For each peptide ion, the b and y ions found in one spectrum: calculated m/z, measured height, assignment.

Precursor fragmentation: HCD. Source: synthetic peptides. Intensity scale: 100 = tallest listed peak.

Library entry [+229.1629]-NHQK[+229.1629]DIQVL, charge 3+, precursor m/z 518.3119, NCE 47
132.10	13	y(1)
231.17	13	y(2)
241.14	27	b(2)²⁺
305.17	28	b(3)²⁺
344.21	77	b(1)
481.27	55	b(2)
483.80	9	b(4)²⁺
541.31	100	b(5)²⁺
597.85	5	b(6)²⁺
609.33	9	b(3)
661.88	2	b(7)²⁺

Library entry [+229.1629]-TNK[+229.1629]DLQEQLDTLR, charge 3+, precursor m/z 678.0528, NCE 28
175.12	33	y(1)
389.25	100	y(3)
459.28	100	b(4)²⁺
644.37	33	b(7)²⁺
822.45	100	b(10)²⁺

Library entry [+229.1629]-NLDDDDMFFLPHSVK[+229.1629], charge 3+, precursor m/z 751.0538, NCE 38
344.21	13	b(1)
350.22	41	y(4)²⁺
376.28	48	y(1)
398.75	23	y(5)²⁺
455.29	1	y(6)²⁺
457.30	9	b(2)
475.34	34	y(2)
562.38	100	y(3)
572.32	19	b(3)
687.35	14	b(4)
699.44	26	y(4)
796.49	67	y(5)
802.38	14	b(5)
909.57	4	y(6)
917.40	81	b(6)
1048.45	58	b(7)
1056.64	2	y(7)
1195.51	33	b(8)
1342.58	13	b(9)
1455.67	3	b(10)

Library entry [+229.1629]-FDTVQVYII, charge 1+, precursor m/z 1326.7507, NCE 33
377.24	5	b(1)
492.27	33	b(2)
593.31	32	b(3)
692.38	40	b(4)
820.44	100	b(5)
919.51	60	b(6)
1082.57	38	b(7)
1195.66	13	b(8)

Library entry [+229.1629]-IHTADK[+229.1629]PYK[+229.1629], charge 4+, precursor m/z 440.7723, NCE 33
240.66	50	b(2)²⁺
291.18	45	b(3)²⁺
318.70	57	y(3)²⁺
326.70	10	b(4)²⁺
343.25	46	b(1)
375.57	24	b(6)³⁺
376.28	87	y(1)
384.22	49	b(5)²⁺
473.28	75	y(8)³⁺
480.31	66	b(2)
497.33	96	y(4)²⁺
539.34	55	y(2)
554.84	63	y(5)²⁺
562.85	30	b(6)²⁺
590.36	90	y(6)²⁺
636.39	100	y(3)
640.88	32	y(7)²⁺
767.42	13	b(5)

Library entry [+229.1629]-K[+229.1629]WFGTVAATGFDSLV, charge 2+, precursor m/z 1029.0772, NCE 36
231.17	5	y(2)
587.43	21	b(1)
624.88	100	b(7)²⁺
660.40	72	b(8)²⁺
710.92	30	b(9)²⁺
739.43	26	b(10)²⁺
773.51	11	b(2)
812.97	7	b(11)²⁺
870.48	52	b(12)²⁺
914.00	14	b(13)²⁺
920.58	9	b(3)
977.60	8	b(4)
1078.65	16	b(5)
1177.71	18	b(6)
1248.75	20	b(7)
1319.79	13	b(8)
1420.84	4	b(9)
1477.86	4	b(10)

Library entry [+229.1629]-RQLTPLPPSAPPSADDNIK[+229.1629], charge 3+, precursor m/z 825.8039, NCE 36
364.73	8	b(4)²⁺
376.28	24	y(1)
386.27	3	b(1)
413.26	3	b(5)²⁺
469.80	22	b(6)²⁺
489.36	7	y(2)
514.33	1	b(2)
518.33	24	b(7)²⁺
544.79	18	y(8)²⁺
566.86	6	b(8)²⁺
593.32	100	y(9)²⁺
603.40	22	y(3)
610.37	25	b(9)²⁺
627.41	1	b(3)
645.89	21	b(10)²⁺
694.42	5	b(11)²⁺
718.43	15	y(4)
720.88	3	y(12)²⁺
728.46	7	b(4)
769.41	29	y(13)²⁺
786.46	1	b(13)²⁺
825.95	6	y(14)²⁺
833.46	11	y(5)
879.49	2	b(15)²⁺
904.49	9	y(6)
937.00	2	b(16)²⁺
938.60	47	b(6)
991.53	15	y(7)
994.03	1	b(17)²⁺
1035.65	1	b(7)
1088.58	38	y(8)
1185.63	41	y(9)
1219.74	9	b(9)
1256.67	3	y(10)
1290.77	25	b(10)
1343.70	4	y(11)
1440.75	8	y(12)
1537.81	3	y(13)

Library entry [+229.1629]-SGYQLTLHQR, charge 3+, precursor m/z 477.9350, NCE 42
175.12	55	y(1)
220.62	43	y(3)²⁺
277.16	7	y(4)²⁺
303.18	38	y(2)
317.20	19	b(1)
327.69	3	y(5)²⁺
374.22	100	b(2)
440.24	48	y(3)
537.29	76	b(3)
553.32	28	y(4)
654.37	30	y(5)
665.35	40	b(4)
767.45	9	y(6)
778.43	5	b(5)
879.48	3	b(6)